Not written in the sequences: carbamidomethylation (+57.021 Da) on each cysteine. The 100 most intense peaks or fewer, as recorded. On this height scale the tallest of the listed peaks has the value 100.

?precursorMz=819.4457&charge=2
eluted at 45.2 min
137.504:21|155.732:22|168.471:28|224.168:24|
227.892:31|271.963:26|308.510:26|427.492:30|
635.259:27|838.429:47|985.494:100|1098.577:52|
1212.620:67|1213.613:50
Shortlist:
1. VINVNLFGTFNMLR, probability 0.90
Modifications: none
Chemical formula: C75H120N20O19S
Theoretical neutral mass: 1636.8759 Da
Error: +0.6 ppm
Intensity explained: 57%
Source protein: 3-oxoacyl-[acyl-carrier-protein] reductase FabG (fabG1, A0A0D8FXX1)
Location: 110-123
Taxon: Ferrimicrobium acidiphilum
Measured neutral mass: 1636.877 Da
Residues whose order the peaks leave open: V1-V4, G8-R14
Peak identities: 838.429 -> y7 | 985.494 -> y8 | 1098.577 -> y9 | 1212.620 -> y10 | 1213.613 -> y10 13C

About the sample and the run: Source species: Ferrimicrobium acidiphilum DSM 19497. The sample: strain: DSM 19497; material: cells. Proteins were subjected to digestion with trypsin. Mass spectrometer: Orbitrap Fusion. Fragmentation method: HCD.